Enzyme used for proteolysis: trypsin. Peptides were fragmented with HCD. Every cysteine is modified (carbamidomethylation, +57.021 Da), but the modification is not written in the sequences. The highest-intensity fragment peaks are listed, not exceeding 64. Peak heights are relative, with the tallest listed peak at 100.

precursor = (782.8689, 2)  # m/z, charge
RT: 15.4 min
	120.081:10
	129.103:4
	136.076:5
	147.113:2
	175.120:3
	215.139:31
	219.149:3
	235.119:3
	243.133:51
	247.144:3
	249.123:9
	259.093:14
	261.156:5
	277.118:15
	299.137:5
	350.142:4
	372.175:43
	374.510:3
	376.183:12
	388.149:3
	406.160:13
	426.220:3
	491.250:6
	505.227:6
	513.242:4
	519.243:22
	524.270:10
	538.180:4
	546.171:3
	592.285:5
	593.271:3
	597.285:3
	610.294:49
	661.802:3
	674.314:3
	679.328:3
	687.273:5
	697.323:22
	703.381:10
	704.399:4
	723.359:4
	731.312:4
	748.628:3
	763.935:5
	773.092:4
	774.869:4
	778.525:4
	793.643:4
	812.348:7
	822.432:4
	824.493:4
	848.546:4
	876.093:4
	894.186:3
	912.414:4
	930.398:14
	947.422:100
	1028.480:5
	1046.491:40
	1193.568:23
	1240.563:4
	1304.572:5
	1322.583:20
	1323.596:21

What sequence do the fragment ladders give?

With m/z 782.8689 and charge 2+, the precursor has a neutral mass of 1563.723 Da.

y ions read from the C-terminal end; the starting point is water plus a proton (19.018):
y1 147.113: +128.095 = K
y2 261.156: +114.043 = N
y3 376.183: +115.027 = D
y4 513.242: +137.059 = H
y5 610.294: +97.052 = P
y6 697.323: +87.029 = S
y8 947.422: +250.099 = a gap (could be S + Y, in either order)
y9 1046.491: +99.069 = V
y10 1193.568: +147.077 = F
Subtract the last y ion from the whole peptide (MH+): 371.16 = an open gap

b series (read from the N-terminus; start 1.007, a proton):
b2 243.133: +242.126 = a gap (could be E + L/I, or K + N, in either order)
b3 372.175: +129.042 = possibly E
b4 519.243: +147.068 = F
b(n) 1304.572: +785.329 = an open gap
Beyond the last b ion, up to the whole peptide (MH+, less water): 242.15 = a gap (could be K + N, in either order)

The steps fix <gap 242.126><gap 129.042>FV<gap 250.099>SPHDNK, where a mass stands for residues that they leave open.

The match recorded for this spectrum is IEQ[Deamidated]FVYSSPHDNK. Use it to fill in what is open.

242.126: IE, 242.127 by calculation
129.042: Q[Deamidated], 129.043 by calculation
250.099: YS, 250.095 by calculation
Its calculated mass is 1563.721 Da, and the precursor gives 1563.723.

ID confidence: confident, 99%
Marked peaks: 147.113 y1; 261.156 y2; 376.183 y3; 513.242 y4; 610.294 y5; 697.323 y6; 947.422 y8; 1046.491 y9; 1193.568 y10; 597.285 y10^2; 1322.583 y11; 661.802 y11^2; 243.133 b2; 372.175 b3; 519.243 b4; 1304.572 b11; 129.103 y1-H2O; 592.285 y5-H2O; 593.271 y5-NH3; 679.328 y6-H2O; 930.398 y8-NH3; 1028.480 y9-H2O; 215.139 a2; 491.250 a4; 219.149 internal FV-CO; 235.119 internal PH; 247.144 internal FV; 249.123 internal Q[Deamidated]F-CO; 259.093 internal EQ[Deamidated]; 277.118 internal Q[Deamidated]F; 388.149 internal EQ[Deamidated]F-H2O; 406.160 internal EQ[Deamidated]F; 505.227 internal EQ[Deamidated]FV; 120.081 F immonium; 136.076 Y immonium; 1323.596 y11 M+1